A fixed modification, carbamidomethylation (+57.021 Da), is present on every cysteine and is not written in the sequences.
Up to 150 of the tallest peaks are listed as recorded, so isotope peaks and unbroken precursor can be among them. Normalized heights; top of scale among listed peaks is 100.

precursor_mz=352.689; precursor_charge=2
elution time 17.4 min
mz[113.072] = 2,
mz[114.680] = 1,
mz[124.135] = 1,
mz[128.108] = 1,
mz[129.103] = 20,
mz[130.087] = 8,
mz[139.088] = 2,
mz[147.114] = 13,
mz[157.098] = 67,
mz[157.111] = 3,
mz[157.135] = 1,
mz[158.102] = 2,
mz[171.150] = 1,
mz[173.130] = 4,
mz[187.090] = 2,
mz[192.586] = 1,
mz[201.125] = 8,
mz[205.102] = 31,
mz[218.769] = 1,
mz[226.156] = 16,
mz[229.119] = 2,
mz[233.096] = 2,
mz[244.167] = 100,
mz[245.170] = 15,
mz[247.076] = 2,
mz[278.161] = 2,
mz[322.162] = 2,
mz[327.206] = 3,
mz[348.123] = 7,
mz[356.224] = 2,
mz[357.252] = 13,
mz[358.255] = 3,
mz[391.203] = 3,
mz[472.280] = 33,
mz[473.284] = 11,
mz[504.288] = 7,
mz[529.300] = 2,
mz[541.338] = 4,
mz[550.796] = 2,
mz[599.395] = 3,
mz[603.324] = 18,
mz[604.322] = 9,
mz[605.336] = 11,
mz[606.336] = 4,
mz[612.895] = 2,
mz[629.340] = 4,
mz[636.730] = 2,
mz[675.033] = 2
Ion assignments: y1 = 147.114, y2 = 244.167, y3 = 357.252, y4 = 472.280, y5 = 603.324, b2 = 233.096, b3 = 348.123, y1-H2O = 129.103, y1-NH3 = 130.087, y2-H2O = 226.156, a2 = 205.102, int DL-CO = 201.125, int DL = 229.119, int MD = 247.076, y2 13C = 245.170, y3 13C = 358.255, y4 13C = 473.284, y5 13C = 604.322
Proposed peptides:
  TMDLPK (confident)
Modified residues: none; Chemical formula: C30H53N7O10S; Calculated monoisotopic mass: 703.3575 Da; Intensity explained: 68%; Backbone bonds with an ion: 5 of 5; Protein: Methyl-CpG-binding domain protein 3 (MBD3, O95983); Location: 158-163; Protein's organism: Homo sapiens; Measured neutral mass: 703.363 Da; Order not fixed by the main ion series: none

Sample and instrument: This sample is of Homo sapiens origin. Peptides were produced with trypsin as the protease. Ions fragmented via HCD.